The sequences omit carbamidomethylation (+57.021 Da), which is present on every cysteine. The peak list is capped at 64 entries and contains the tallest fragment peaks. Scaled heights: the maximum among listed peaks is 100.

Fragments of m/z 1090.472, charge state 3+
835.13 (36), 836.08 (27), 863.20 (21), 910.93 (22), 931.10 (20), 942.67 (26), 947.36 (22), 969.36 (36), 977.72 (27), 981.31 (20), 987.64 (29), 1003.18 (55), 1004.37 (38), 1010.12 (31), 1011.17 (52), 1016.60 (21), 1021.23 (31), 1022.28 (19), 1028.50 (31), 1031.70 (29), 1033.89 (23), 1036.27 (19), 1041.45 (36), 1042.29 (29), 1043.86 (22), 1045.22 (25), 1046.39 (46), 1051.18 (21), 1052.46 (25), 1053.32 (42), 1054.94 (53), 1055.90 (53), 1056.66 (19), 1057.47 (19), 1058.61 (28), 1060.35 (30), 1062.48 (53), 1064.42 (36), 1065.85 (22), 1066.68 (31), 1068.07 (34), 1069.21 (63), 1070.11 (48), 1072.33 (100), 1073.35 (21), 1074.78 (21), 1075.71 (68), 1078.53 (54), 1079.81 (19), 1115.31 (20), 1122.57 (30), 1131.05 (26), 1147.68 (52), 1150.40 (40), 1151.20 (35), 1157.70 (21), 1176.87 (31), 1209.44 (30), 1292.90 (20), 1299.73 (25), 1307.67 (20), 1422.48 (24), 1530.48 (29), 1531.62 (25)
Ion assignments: 835.13 y(8), 1003.18 b(10), 1004.37 b(10) M+1, 1021.23 y(10), 1022.28 y(10) M+1, 1060.35 b(20)^2, 1150.40 y(11), 1151.20 y(11) M+1, 1530.48 b(15), 1531.62 b(15) M+1
Proposed peptide: AVNSLGEATCTAELIVETMEEGEGEEGGEEE (low)
Observed mass: 3268.394 Da

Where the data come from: Proteolytic enzyme: trypsin. The experiment used CID for fragmentation. Fragment masses are of low resolution, good to about 0.5 m/z.